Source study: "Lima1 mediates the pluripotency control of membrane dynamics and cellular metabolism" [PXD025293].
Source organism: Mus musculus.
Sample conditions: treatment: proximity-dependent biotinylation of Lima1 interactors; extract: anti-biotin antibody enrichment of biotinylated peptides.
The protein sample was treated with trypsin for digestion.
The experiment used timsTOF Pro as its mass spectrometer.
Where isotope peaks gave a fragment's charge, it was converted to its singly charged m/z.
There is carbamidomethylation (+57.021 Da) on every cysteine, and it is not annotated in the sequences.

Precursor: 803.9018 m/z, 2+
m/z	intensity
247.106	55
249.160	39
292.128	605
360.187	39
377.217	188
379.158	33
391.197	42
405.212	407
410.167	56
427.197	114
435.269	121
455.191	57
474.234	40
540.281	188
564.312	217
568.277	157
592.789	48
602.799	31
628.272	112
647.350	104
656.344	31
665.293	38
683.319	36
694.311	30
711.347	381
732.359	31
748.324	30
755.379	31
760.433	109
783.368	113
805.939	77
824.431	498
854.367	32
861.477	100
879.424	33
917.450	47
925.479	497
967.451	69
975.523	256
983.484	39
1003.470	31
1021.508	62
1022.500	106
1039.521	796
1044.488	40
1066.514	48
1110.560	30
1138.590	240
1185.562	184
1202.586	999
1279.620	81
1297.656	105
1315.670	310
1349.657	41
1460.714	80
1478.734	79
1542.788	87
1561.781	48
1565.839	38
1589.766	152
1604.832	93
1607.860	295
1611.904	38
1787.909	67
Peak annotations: 292.128 -> b3+, 377.217 -> a4+, 379.158 -> int. YNT, 391.197 -> int. IYN, 405.212 -> b4+, 435.269 -> y3+, 540.281 -> a5+, 564.312 -> y4+, 568.277 -> b5+, 592.789 -> y9-H2O++, 647.350 -> y5-CH4SO+, 665.293 -> b6-NH3+, 711.347 -> y5+, 760.433 -> y6-CH4SO+, 783.368 -> b7+, 824.431 -> y6+, 861.477 -> y7-CH4SO+, 879.424 -> b8-NH3+, 925.479 -> y7+, 975.523 -> y8-CH4SO+, 1021.508 -> y8-H2O+, 1022.500 -> y8-NH3+, 1039.521 -> y8+, 1138.590 -> y9-CH4SO+, 1185.562 -> y9-NH3+, 1202.586 -> y9+, 1297.656 -> y10-H2O+, 1315.670 -> y10+, 1460.714 -> y11-H2O+, 1478.734 -> y11+
Interpretation: GAYIYNTLM[+15.9949]EFIR, very strong, 99%
Mods: oxidation on M9
Mass error: +1.8 ppm
Backbone bonds with an ion: 9 of 12
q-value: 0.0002
From protein: Threonine--tRNA ligase 1, cytoplasmic (Tars1, Q9D0R2)
Taxon: Mus musculus
Neutral mass: 1605.789 Da
Order not fixed by the main ion series: G1-A2, F11-R13